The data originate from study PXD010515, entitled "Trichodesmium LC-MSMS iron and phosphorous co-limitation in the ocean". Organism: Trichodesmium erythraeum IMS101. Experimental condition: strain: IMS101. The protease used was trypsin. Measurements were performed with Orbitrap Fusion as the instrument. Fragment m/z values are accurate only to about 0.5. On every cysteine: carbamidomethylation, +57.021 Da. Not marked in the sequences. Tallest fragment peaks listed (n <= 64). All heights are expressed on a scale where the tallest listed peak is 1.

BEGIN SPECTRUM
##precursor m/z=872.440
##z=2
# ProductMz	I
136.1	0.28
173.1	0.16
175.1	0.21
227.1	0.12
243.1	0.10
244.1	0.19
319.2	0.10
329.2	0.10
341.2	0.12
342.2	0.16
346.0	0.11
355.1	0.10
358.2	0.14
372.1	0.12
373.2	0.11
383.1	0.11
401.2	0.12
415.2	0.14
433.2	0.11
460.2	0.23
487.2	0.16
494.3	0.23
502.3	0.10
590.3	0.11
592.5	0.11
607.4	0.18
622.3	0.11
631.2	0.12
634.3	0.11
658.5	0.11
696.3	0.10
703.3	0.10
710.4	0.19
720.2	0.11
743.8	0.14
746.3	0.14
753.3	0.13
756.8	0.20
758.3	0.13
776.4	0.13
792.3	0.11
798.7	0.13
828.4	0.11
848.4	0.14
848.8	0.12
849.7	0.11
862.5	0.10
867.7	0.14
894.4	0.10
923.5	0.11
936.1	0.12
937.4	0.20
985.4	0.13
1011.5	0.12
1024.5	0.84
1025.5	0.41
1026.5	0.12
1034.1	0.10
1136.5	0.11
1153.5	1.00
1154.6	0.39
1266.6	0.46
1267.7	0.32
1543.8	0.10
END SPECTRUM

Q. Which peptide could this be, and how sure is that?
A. SLGGYIESGCILGYVR
Posterior probability: 0.99

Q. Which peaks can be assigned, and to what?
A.
| m/z | ion |
|---|---|
| 1153.5 | y10 |
| 1024.5 | y9 |
| 1266.6 | y11 |
| 1025.5 | y9 M+1 |
| 1154.6 | y10 M+1 |
| 1267.7 | y11 M+1 |
| 136.1 | imm. Y |
| 494.3 | y4 |
| 460.2 | b5-18 |
| 175.1 | y1 |
| 937.4 | y8 |
| 607.4 | y5 |
| 173.1 | a2 |
| 743.8 | y13^2 |
| 590.3 | y5-17 |
| 1136.5 | y10-17 |
| 720.2 | b7 |
| 862.5 | y7-18 |
| 1543.8 | y14 |

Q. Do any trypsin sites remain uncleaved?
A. None.

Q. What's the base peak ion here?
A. For m/z 1153.5, the assignment is y10: the last 10 residues (ESGCILGYVR), charge 1+.

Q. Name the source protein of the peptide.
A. Glutamine amidotransferase type-2 domain-containing protein (Tery_2254, Q112U1), residues 75 to 90.

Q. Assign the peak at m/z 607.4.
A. m/z 607.4: y5, the last 5 residues (LGYVR), charge 1+.